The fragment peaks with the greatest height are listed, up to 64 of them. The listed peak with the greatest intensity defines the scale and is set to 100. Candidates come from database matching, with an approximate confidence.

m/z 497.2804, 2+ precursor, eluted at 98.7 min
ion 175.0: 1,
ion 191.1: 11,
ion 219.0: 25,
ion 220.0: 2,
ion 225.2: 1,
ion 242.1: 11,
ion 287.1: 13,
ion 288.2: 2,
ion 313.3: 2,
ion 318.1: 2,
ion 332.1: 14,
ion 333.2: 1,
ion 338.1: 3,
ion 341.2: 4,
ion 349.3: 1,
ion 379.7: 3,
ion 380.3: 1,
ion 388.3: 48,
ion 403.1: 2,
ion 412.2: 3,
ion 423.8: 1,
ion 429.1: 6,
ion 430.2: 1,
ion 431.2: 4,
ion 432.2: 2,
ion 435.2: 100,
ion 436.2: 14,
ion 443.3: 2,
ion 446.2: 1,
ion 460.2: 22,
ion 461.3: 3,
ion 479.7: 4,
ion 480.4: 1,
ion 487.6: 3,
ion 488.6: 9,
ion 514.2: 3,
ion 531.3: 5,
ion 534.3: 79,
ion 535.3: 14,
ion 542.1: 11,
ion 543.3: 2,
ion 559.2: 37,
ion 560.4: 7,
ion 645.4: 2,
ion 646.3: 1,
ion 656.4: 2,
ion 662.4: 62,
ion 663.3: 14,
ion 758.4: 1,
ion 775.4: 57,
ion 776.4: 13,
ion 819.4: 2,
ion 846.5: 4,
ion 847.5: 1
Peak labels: 338.1: y2+, 435.2: y3+, 534.3: y4+, 662.4: y5+, 775.4: y6+, 388.3: y6++, 846.5: y7+, 219.0: b2+, 332.1: b3+, 460.2: b4+, 559.2: b5+, 656.4: b6+, 819.4: b7+, 645.4: y5-NH3+, 191.1: a2+, 531.3: a5+, 436.2: y3+ M+1, 461.3: b4+ M+1, 535.3: y4+ M+1, 560.4: b5+ M+1, 663.3: y5+ M+1, 776.4: y6+ M+1, 847.5: y7+ M+1
What it could be:
* FALQVPYR - 0.99
PTMs: none
Formula: C48H72N12O11
Monoisotopic mass: 992.5444 Da
Explained intensity: 84%
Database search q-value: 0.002
Protein: AB hydrolase-1 domain-containing protein (KIW84_057505, A0A9D4X193)
Position in protein: 224-231
Protein's organism: Pisum sativum
Observed mass: 992.546 Da
Order not shown by the fragments: none

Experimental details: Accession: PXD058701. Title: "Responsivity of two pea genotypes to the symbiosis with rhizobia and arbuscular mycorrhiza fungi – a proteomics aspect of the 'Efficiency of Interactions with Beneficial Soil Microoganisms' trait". The sample originates from Lathyrus oleraceus. Conditions of this sample: strain: k-8274 (cv. Vendevil, highly responsive); material: root; treatment: Rhizobium leguminosarum bv. viciae RCAM 1026 + arbuscular mycorrhizal fungi; time: 4 weeks growth; medium: non-sterile soil. The proteins were cleaved with trypsin. Recorded with CID fragmentation (instrument: LTQ Orbitrap). Fragment tolerance: 0.5 m/z.